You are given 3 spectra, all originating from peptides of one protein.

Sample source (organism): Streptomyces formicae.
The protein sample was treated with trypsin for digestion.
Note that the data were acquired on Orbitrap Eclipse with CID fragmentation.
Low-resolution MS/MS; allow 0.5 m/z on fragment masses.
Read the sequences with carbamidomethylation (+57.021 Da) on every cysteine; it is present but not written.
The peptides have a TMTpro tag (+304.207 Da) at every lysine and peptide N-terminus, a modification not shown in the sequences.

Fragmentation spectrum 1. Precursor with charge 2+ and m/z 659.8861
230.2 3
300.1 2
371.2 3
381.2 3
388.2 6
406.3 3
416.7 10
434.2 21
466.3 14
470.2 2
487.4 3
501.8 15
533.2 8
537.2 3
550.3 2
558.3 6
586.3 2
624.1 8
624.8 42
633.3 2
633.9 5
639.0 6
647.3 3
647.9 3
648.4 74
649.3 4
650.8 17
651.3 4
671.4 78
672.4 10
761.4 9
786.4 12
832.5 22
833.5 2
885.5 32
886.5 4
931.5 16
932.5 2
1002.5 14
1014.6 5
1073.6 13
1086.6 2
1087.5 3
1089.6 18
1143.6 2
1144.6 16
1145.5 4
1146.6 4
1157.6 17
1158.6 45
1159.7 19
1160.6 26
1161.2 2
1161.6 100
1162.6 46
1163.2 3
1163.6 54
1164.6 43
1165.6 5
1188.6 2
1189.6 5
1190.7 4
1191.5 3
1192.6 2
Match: EVDLAVAAAR (prob. 99%)
Peak labels: 388.2 [y4], 487.4 [y5], 558.3 [y6], 671.4 [y7], 786.4 [y8], 885.5 [y9], 434.2 [b1], 533.2 [b2], 648.4 [b3], 761.4 [b4], 832.5 [b5], 931.5 [b6], 1002.5 [b7], 1073.6 [b8], 1144.6 [b9], 300.1 [y3-NH3], 371.2 [y4-NH3], 470.2 [y5-NH3], 406.3 [a1], 650.8 [parent-H2O++], 649.3 [b3 isotope], 672.4 [y7 isotope], 833.5 [b5 isotope], 886.5 [y9 isotope], 932.5 [b6 isotope], 1145.5 [b9 isotope]

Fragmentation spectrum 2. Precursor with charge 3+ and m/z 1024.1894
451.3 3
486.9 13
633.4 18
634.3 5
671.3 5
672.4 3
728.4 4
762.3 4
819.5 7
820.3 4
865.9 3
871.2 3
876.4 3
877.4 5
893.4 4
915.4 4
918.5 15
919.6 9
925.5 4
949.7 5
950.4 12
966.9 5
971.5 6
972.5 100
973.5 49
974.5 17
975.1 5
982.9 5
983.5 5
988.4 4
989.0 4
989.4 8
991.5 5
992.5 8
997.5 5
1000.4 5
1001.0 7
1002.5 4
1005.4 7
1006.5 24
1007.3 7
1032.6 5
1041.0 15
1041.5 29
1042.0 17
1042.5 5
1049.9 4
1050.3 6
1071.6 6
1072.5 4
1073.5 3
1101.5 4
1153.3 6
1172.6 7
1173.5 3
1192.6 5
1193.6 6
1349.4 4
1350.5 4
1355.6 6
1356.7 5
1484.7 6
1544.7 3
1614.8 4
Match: AGTVWVNCYEEGDLTVPFGGYK (prob. 99%)
Peak labels: 451.3 [y1], 671.3 [y3], 728.4 [y4], 972.5 [y6], 486.9 [y6++], 1071.6 [y7], 1172.6 [y8], 633.4 [b4], 819.5 [b5], 918.5 [b6], 1032.6 [b7], 1192.6 [b8], 1355.6 [b9], 1484.7 [b10], 893.4 [b13++], 950.4 [b14++], 1041.0 [b16-H2O++], 634.3 [b4 isotope], 919.6 [b6 isotope], 973.5 [y6 isotope], 1072.5 [y7 isotope], 1173.5 [y8 isotope], 1356.7 [b9 isotope]

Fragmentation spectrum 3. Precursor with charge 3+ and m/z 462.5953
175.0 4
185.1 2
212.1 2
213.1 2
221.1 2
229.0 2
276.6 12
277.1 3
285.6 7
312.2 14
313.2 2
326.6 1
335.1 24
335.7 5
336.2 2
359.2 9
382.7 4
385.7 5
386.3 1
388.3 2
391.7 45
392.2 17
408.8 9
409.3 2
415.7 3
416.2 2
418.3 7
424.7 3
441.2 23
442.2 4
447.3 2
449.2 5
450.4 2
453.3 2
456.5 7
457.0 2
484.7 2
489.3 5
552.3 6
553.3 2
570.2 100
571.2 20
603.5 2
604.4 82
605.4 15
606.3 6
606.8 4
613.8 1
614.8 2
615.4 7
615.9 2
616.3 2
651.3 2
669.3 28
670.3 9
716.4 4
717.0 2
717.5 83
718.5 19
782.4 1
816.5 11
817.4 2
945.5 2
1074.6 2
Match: IADLVEEHR (prob. 99%)
Peak labels: 175.0 [y1], 312.2 [y2], 441.2 [y3], 221.1 [y3++], 570.2 [y4], 285.6 [y4++], 669.3 [y5], 335.1 [y5++], 782.4 [y6], 391.7 [y6++], 449.2 [y7++], 418.3 [b1], 489.3 [b2], 604.4 [b3], 717.5 [b4], 359.2 [b4++], 816.5 [b5], 408.8 [b5++], 1074.6 [b7], 552.3 [y4-H2O], 276.6 [y4-H2O++], 382.7 [y6-H2O++], 442.2 [y3 isotope], 571.2 [y4 isotope], 605.4 [b3 isotope], 670.3 [y5 isotope], 718.5 [b4 isotope], 817.4 [b5 isotope]

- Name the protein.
  Aldehyde dehydrogenase (KY5_2591, A0A291Q7D2).

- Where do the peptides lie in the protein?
  EVDLAVAAAR (65-74), IADLVEEHR (97-105), AGTVWVNCYEEGDLTVPFGGYK (457-478).

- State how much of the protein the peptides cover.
  Out of 504 residues, 41; that is 8%.